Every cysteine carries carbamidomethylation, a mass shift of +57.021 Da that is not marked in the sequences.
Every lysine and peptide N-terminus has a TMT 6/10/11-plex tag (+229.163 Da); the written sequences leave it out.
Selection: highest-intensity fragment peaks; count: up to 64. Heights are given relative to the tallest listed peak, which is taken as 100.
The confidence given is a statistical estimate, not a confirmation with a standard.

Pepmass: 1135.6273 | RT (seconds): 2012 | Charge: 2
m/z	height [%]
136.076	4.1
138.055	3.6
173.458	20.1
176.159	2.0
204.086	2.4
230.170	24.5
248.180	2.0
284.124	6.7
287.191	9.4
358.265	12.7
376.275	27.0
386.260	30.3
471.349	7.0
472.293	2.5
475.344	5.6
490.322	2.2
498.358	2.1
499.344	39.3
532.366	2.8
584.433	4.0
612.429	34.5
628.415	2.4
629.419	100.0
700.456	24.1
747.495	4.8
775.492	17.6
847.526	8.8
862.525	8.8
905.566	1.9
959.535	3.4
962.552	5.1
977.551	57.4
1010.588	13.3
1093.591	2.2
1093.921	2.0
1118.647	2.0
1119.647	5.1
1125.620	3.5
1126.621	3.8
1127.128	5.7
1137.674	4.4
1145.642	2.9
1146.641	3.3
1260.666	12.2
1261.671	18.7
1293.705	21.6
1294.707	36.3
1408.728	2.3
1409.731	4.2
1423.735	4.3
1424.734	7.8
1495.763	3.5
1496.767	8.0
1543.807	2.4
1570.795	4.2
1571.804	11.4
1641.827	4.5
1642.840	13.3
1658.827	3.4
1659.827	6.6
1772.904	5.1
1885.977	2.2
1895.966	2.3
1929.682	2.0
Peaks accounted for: {"Y immonium": 136.076, "cleaved tag": 230.170, "internal-DPA": 284.124, "b1": 287.191, "a2": 358.265, "y1": 376.275, "b2": 386.260, "a3": 471.349, "y2": 475.344, "b3": 499.344, "y3": 532.366, "a4": 584.433, "b4": 612.429, "y4": 629.419, "y5": 700.456, "a5": 747.495, "b5": 775.492, "y6": 847.526, "b6": 862.525, "b7-18": 959.535, "b7": 977.551, "y7": 1010.588, "y8": 1125.620, "parent-18^2": 1126.621, "parent-18^2 isotope": 1127.128, "b9": 1145.642, "b9 isotope": 1146.641, "b10": 1260.666, "b10 isotope": 1261.671, "y10": 1293.705, "y11": 1408.728, "b11": 1423.735, "y12": 1495.763, "b12": 1570.795, "b13": 1641.827, "y13": 1658.827, "y13 isotope": 1659.827}
Candidate: GVILYSDPADYFAPGVK
P(correct): 0.99
Modifications: only the fixed ones
Theoretical neutral mass: 2269.2400 Da
Explained intensity: 78%
Bonds covered: 15 of 16
Measured neutral mass: 2269.240 Da
Residues the ladder does not order: P8-A9

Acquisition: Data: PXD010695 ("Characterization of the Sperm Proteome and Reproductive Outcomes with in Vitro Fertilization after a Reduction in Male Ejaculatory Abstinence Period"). Sample origin: Homo sapiens. The proteins underwent trypsin digestion. Setup: Orbitrap Fusion, HCD.